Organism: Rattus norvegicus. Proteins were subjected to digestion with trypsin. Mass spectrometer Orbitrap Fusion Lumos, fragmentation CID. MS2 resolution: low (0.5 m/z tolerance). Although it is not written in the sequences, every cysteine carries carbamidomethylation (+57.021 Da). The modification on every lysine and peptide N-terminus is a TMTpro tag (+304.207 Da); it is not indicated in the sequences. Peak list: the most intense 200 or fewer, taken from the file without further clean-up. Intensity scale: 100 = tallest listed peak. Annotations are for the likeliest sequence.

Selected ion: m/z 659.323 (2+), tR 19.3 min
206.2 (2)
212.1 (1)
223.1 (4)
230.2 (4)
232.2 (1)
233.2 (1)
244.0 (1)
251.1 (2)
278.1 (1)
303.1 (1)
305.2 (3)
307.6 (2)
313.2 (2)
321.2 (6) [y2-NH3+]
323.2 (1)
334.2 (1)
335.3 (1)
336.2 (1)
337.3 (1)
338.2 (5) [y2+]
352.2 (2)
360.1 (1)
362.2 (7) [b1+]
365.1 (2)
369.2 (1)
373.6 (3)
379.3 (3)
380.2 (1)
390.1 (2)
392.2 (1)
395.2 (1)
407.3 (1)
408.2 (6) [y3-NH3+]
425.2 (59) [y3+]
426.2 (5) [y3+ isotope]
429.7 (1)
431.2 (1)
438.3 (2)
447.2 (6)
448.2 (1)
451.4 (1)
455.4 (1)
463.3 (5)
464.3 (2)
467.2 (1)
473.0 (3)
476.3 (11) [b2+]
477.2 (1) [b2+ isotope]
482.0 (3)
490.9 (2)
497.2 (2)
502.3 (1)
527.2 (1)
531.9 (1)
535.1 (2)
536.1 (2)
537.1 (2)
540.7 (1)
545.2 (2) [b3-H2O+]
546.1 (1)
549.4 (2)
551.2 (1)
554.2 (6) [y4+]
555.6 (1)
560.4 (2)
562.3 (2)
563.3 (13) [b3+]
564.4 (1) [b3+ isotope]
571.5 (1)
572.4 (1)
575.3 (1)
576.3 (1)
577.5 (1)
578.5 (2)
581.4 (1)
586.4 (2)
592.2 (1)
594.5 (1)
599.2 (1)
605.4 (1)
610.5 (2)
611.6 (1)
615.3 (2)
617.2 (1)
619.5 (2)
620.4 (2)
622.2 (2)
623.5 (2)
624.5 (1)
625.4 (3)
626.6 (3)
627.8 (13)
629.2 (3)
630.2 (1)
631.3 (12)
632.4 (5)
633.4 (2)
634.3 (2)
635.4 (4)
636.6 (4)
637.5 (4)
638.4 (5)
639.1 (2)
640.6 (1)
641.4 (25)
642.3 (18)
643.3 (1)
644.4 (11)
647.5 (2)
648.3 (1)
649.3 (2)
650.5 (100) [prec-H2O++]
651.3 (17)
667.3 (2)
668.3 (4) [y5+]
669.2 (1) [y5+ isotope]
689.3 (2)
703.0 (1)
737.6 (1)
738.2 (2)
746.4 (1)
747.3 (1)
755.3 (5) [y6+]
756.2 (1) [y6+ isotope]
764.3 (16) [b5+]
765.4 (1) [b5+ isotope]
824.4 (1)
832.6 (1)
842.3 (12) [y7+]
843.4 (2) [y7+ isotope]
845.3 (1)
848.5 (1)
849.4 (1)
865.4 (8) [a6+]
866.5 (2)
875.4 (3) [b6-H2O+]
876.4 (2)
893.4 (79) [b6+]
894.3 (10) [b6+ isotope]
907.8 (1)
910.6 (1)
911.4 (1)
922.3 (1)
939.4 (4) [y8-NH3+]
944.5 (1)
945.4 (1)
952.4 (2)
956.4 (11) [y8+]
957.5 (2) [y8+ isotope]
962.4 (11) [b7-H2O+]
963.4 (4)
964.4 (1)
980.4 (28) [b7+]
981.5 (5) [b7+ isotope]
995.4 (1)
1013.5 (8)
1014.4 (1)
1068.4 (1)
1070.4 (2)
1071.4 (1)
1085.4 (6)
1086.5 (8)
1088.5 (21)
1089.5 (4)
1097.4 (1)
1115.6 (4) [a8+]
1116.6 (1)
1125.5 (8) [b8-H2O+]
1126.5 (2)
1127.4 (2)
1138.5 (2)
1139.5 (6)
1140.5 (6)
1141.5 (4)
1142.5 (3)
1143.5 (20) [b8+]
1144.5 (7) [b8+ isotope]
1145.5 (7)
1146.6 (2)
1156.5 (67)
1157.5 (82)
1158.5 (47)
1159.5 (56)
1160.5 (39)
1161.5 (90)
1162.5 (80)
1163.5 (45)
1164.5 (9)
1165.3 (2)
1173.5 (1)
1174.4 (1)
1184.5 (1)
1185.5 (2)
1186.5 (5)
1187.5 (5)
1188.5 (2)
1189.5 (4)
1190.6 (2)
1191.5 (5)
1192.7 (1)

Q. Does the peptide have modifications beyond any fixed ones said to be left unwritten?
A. No, nothing to report.

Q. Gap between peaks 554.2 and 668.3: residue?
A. Observed difference: 114.1. Matching residue: asparagine (N). Residue mass: 114.0.

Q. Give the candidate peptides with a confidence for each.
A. GNSSNESYR
Estimated confidence: secure